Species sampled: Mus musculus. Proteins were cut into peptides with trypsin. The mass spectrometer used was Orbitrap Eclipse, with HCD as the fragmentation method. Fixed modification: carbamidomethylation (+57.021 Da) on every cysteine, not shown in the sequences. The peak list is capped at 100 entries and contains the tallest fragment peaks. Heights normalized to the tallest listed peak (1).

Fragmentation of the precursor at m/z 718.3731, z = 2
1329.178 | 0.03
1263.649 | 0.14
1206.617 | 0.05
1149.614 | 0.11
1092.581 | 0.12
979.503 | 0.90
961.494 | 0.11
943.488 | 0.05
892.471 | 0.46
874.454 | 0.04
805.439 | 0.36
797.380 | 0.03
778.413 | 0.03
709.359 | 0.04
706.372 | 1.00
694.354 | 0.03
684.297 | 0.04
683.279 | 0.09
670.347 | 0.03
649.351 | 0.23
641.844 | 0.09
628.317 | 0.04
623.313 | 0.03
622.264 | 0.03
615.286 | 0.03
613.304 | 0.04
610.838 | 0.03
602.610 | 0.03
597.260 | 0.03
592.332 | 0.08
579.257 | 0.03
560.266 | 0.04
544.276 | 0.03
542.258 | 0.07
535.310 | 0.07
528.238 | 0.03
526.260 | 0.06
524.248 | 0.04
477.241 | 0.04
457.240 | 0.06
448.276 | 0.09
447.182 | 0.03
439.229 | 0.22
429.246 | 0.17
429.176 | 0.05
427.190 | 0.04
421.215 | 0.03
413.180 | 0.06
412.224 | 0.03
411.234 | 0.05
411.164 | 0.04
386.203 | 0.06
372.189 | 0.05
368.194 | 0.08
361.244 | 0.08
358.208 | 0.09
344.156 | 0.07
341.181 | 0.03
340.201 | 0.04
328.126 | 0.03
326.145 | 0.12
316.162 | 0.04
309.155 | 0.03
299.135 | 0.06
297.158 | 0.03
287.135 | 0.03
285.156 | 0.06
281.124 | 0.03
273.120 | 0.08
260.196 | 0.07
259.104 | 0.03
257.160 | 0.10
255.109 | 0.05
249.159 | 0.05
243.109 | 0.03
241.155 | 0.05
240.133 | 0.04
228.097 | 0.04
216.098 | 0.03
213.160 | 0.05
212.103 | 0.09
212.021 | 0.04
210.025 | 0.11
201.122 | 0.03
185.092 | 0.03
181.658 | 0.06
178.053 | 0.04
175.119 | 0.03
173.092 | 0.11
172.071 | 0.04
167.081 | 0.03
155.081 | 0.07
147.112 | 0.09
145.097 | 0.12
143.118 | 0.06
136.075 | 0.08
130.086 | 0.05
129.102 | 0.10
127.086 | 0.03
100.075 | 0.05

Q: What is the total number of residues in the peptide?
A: Number of residues: 17.

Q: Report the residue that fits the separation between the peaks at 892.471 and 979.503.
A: The gap equals 87.032 and corresponds to serine (S), which has a residue mass of 87.032.

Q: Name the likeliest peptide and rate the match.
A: ATGGGLSSVGGGSSTIK
Chance of being right: 99%
Alternative assignments: none found

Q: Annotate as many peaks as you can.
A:
y8+ 706.372
y11+ 979.503
y10+ 892.471
y9+ 805.439
y7+ 649.351
b6-H2O+ 439.229
a6+ 429.246
y15+ 1263.649
a2+ 145.097
y12+ 1092.581
b5-H2O+ 326.145
y13+ 1149.614
b2+ 173.092
y11-H2O+ 961.494
y1-H2O+ 129.102
y4+ 448.276
y1+ 147.112
b3-H2O+ 212.103
y6+ 592.332
int TGGG 273.120
y3+ 361.244
b2-H2O+ 155.081
y2+ 260.196
b5+ 344.156
y5+ 535.310
b7-H2O+ 526.260
b6+ 457.240
int GGGL 285.156
y1-NH3+ 130.086
y10-H2O+ 874.454
a5+ 316.162
int GGG 172.071
int LS 201.122
int GGGS 259.104
int TGG 216.098
b4+ 287.135
b7+ 544.276

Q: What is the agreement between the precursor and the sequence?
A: The theoretical value, m/z 718.3730, yields a relative error of +0.1 ppm.

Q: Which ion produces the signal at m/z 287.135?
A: Peak at m/z 287.135, assigned b4+: the first 4 residues (ATGG), charge 1+.